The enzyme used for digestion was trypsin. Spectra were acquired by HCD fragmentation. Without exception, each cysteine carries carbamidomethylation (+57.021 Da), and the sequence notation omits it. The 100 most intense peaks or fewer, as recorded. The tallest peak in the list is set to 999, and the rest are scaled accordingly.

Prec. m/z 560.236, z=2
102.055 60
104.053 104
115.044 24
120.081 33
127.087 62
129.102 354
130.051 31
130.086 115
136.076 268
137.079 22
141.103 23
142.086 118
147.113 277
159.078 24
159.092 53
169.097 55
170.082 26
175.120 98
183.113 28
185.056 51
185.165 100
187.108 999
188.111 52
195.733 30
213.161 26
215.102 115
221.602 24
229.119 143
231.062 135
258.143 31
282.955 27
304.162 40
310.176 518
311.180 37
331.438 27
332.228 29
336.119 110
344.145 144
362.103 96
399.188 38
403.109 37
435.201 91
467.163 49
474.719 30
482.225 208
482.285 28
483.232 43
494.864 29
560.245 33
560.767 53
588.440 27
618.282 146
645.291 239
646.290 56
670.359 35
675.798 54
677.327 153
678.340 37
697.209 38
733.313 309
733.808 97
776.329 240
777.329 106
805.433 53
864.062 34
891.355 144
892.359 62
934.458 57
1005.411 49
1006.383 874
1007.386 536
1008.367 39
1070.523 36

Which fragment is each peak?
y1: 147.113
y2: 310.176
y4: 482.225
y5: 645.291
y6: 776.329
y7: 891.355
y8: 1006.383
b2: 229.119
b3: 344.145
y1-H2O: 129.102
y1-NH3: 130.086
int(N[Deamidated]D): 231.062
int(YGD): 336.119
int(N[Deamidated]DM): 362.103
int(DMYG): 467.163
M immonium: 104.053
Y immonium: 136.076
Y immonium iso1: 137.079
y2 iso1: 311.180
y4 iso1: 483.232
y5 iso1: 646.290
y6 iso1: 777.329
y7 iso1: 892.359
y8 iso1: 1007.386

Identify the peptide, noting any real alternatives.
LN[Deamidated]DMYGDYK
Estimated confidence: 99%
Competing matches: none found

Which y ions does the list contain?
y1, y2, y4, y5, y6, y7 and y8.

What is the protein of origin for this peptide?
Monocarboxylate transporter 1 (SLC16A1, P53985), residues 412 to 420.